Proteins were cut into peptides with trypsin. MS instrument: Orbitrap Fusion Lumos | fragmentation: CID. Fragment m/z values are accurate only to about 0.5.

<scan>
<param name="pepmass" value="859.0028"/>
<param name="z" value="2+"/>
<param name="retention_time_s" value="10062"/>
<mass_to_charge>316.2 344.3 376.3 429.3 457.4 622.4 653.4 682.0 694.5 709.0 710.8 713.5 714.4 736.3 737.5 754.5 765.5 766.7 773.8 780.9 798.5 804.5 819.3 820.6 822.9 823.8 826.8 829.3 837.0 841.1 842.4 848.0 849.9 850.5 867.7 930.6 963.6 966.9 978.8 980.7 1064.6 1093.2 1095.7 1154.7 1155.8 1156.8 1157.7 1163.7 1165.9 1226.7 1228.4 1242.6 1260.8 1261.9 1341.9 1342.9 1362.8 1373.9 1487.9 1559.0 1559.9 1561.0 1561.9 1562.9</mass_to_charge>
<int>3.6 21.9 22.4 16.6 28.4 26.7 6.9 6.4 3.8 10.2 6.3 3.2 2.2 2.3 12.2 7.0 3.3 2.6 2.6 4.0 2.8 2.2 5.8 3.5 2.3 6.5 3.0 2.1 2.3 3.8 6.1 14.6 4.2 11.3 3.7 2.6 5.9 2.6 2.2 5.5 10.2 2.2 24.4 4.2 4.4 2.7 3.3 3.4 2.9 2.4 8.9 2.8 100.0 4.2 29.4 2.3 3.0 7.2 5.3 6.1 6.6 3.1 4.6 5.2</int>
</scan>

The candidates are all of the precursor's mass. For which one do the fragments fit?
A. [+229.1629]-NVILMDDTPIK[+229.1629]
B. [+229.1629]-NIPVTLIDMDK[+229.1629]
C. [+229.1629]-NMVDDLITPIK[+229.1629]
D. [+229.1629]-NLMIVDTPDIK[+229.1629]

B

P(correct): 0.99
Identified fragments:
mz,ion
376.3,y1
622.4,y3
737.5,y4
850.5,y5
1064.6,y7
1163.7,y8
1260.8,y9
1373.9,y10
344.3,b1
457.4,b2
653.4,b4
754.5,b5
867.7,b6
980.7,b7
1095.7,b8
1226.7,b9
1341.9,b10
316.2,a1
429.3,a2
1261.9,y9 iso1
1342.9,b10 iso1